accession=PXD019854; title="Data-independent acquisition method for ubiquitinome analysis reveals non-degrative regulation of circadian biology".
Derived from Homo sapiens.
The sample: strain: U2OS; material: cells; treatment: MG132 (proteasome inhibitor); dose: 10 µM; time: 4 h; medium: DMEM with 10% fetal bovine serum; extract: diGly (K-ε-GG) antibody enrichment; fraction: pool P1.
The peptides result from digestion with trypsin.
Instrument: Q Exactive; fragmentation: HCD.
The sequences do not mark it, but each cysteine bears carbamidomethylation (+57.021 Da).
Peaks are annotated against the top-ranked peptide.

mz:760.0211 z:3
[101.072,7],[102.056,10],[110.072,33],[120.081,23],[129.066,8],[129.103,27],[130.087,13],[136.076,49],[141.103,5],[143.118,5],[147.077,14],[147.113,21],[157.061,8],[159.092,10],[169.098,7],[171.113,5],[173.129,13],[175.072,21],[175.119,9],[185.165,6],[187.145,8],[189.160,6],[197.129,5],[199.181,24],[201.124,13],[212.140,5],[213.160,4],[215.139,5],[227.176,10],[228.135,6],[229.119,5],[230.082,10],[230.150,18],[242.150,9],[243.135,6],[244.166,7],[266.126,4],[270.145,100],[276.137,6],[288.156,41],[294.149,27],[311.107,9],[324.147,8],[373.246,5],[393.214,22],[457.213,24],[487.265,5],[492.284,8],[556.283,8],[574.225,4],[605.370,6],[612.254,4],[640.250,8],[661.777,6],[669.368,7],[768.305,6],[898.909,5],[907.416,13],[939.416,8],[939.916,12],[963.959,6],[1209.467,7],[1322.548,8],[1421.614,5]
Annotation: 101.072 = imm. Q | 110.072 = imm. H | 129.103 = y1-H2O | 130.087 = y1-NH3 | 136.076 = imm. Y | 143.118 = int(LG-CO) | 147.077 = a2 | 147.113 = y1 | 157.061 = b2-H2O | 159.092 = imm. W | 171.113 = int(LG) | 173.129 = int(SL-CO) | 175.072 = b2 | 185.165 = int(IV-CO) | 199.181 = int(LL-CO) | 201.124 = int(SL) | 213.160 = int(IV) | 227.176 = int(LL) | 229.119 = int(DI) | 230.150 = y2-CH4SO | 266.126 = int(HQ) | 270.145 = b3-H2O | 276.137 = y2-H2O | 288.156 = b3 | 294.149 = y2 | 311.107 = int(YM[Oxidation]) | 324.147 = int(WH) | 393.214 = y3-CH4SO | 457.213 = y3 | 492.284 = y4-CH4SO | 556.283 = y4 | 605.370 = y5-CH4SO | 669.368 = y5 | 907.416 = y15-CH4SO 2+ | 939.416 = y15 2+ | 939.916 = y15 2+ isotope
Leading candidate: SSLLGSGDWHQYYDIVYM[Oxidation]K (90%)
Elemental formula: C104H148N24O32S | Theoretical neutral mass: 2277.0412 Da